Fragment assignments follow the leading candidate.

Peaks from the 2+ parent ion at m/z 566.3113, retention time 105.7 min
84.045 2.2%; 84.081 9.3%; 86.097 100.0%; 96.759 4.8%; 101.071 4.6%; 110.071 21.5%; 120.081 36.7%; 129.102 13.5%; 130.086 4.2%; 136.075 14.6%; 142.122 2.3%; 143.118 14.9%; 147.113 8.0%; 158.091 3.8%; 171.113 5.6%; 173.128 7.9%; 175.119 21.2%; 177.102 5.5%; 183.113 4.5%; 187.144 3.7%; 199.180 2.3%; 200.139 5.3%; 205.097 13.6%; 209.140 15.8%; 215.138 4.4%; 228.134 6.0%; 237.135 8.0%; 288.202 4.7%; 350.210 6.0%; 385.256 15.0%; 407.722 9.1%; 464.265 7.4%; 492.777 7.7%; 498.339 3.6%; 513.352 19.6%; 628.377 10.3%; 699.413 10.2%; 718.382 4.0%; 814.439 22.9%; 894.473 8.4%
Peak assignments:
ion	m/z
y1 +R	175.119
y2 +I	288.202
y3 +P	385.256
y4 +K	513.352
y5 +D	628.377
y6 +A	699.413
y6^2	350.210
y7 +D	814.439
y7^2	407.722
y8^2 +I	464.265
y9^2 +G	492.777
b2 +FG	205.097
y1-NH3	158.091
a2	177.102
internal-GI-CO	143.118
internal-GI	171.113
immonium K-NH3	84.081
immonium L/I	86.097
immonium F	120.081
Sequence: FGIDADKPIR
Match probability: 99%
Could also be: nothing close
Error: -0.3 ppm
Measured neutral mass: 1130.608 Da
Stretches of unproven order: none

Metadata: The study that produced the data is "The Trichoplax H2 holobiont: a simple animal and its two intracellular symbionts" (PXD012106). The sample comes from Trichoplax sp. H2. For digestion, trypsin was used. Mass spectrometer Q Exactive, fragmentation HCD.